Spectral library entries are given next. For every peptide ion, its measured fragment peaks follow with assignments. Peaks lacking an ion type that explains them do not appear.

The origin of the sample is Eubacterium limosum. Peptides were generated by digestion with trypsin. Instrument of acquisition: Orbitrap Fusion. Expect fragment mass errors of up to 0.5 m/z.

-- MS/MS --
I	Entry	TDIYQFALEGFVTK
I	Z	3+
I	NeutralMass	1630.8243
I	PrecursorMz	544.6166
"mz","Abund","assignment"
"248.10","0.181","y2"
"340.89","0.098","y6²⁺"
"347.21","0.052","y3"
"397.29","0.495","y7²⁺"
"420.26","0.908","b7²⁺"
"432.79","0.179","y8²⁺"
"476.64","0.602","b8²⁺"
"493.14","0.050","b4"
"494.30","0.203","y4"
"495.38","0.044","y4 M+1"
"506.47","0.082","y9²⁺"
"551.26","1.000","y5"
"552.27","0.271","y5 M+1"
"569.90","0.234","b10²⁺"
"621.26","0.360","b5"
"651.91","0.064","y11²⁺"
"680.32","0.751","y6"
"681.28","0.219","y6 M+1"
"699.35","0.060","y12-H2O²⁺"
"708.61","0.111","y12²⁺"
"743.46","0.265","b13²⁺"
"768.31","0.477","b6"
"769.37","0.146","b6 M+1"
"793.44","0.580","y7"
"794.43","0.355","y7 M+1"
"821.42","0.046","b7-H2O"
"839.33","0.588","b7"
"840.36","0.291","b7 M+1"
"864.46","0.125","y8"
"952.37","0.145","b8"
How sure: 99%

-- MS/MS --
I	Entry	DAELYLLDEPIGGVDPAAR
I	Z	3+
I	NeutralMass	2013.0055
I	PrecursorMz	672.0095
"mz","Abund","assignment"
"414.21","0.196","y4"
"429.25","0.129","b4"
"529.35","0.277","y5"
"541.17","0.175","y11²⁺"
"592.28","0.148","b5"
"598.89","0.374","y12²⁺"
"628.28","0.268","y6"
"636.60","1.000","b11²⁺"
"685.39","0.107","y7"
"705.30","0.437","b6"
"706.44","0.193","b6 M+1"
"711.97","0.615","y14²⁺"
"724.36","0.154","y8-H2O"
"742.28","0.298","y8"
"743.35","0.343","b14²⁺"
"793.47","0.283","y15²⁺"
"800.42","0.167","b7-H2O"
"818.41","0.368","b7"
"849.57","0.152","b16²⁺"
How sure: 99%

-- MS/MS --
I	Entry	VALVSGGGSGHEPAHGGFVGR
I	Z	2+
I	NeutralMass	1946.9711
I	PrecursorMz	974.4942
"mz","Abund","assignment"
"355.20","0.110","a4"
"592.18","0.186","y6"
"654.31","0.060","y13²⁺"
"682.76","0.112","y14²⁺"
"711.27","0.111","y7-H2O or y15²⁺"
"729.49","0.082","y7"
"783.46","0.140","y17²⁺"
"785.18","0.080","b10"
"800.16","0.059","y8"
"879.25","0.058","y9-H2O"
"889.70","0.517","y19²⁺"
"897.44","1.000","y9"
"898.46","0.438","y9 M+1"
"922.25","0.336","b11"
"965.60","0.324","precursor-H2O²⁺"
"1023.44","0.093","a12"
"1026.27","0.227","y10"
"1051.46","0.706","b12"
"1052.50","0.130","b12 M+1"
"1219.53","0.216","b14"
"1220.69","0.115","b14 M+1"
"1307.64","0.060","y13"
"1356.48","0.212","b15"
"1364.70","0.107","y14"
"1421.46","0.137","y15"
"1565.62","0.143","y17"
How sure: 99%

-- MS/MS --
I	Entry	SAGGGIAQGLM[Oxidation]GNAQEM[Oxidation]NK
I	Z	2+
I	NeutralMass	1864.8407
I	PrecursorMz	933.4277
"mz","Abund","assignment"
"408.31","0.312","y3"
"625.54","0.238","b8-NH3"
"665.45","0.676","y5"
"681.52","0.152","b9-H2O"
"712.38","0.482","y13²⁺"
"736.43","0.169","y6"
"850.71","0.145","y7"
"854.63","1.000","y17²⁺"
"907.68","0.554","y8"
"908.75","0.193","y8 M+1"
"1054.48","0.477","y9"
"1112.67","0.131","b13-H2O"
"1167.78","0.407","y10"
"1201.68","0.274","b14"
"1224.60","0.201","y11"
"1329.79","0.211","b15"
"1423.63","0.544","y13"
"1458.58","0.160","b16"
How sure: 99%